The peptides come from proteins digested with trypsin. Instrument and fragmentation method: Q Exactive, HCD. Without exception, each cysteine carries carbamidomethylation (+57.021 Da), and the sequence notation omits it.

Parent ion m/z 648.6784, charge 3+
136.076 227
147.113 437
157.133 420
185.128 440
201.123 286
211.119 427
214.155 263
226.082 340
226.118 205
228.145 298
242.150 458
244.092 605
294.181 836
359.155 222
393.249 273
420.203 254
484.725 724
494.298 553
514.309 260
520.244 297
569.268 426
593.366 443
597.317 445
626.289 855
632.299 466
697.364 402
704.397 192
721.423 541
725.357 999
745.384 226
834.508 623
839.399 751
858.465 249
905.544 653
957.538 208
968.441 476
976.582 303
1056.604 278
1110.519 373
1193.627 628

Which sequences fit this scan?
ARPEDGVNEAALQVTVFK
Est. probability: 99%
Not ruled out: none

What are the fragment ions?
y(1) = 147.113, internal-AL-CO = 157.133, internal-AL = 185.128, internal-VT = 201.123, b(2)-NH3 = 211.119, internal-LQ-CO = 214.155, internal-NE-H2O = 226.082, b(2) = 228.145, internal-LQ = 242.150, internal-NE = 244.092, y(2) = 294.181, y(3) = 393.249, b(8)++ = 420.203, b(9)++ = 484.725, y(4) = 494.298, b(10)++ = 520.244, b(5) = 569.268, y(5) = 593.366, b(6) = 626.289, a(7) = 697.364, y(6)-NH3 = 704.397, y(6) = 721.423, b(7) = 725.357, y(7) = 834.508, b(8) = 839.399, y(8) = 905.544, b(9) = 968.441, y(9) = 976.582, b(11) = 1110.519

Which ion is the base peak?
The peak at m/z 725.357 belongs to b(7), i.e. the first 7 residues (ARPEDGV), charge 1+.

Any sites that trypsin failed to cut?
No.

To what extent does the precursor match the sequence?
Taking 648.6777 as the calculated m/z, the error equals +1.1 ppm.

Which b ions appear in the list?
b2, b5, b6, b7, b8, b9, b10 and b11.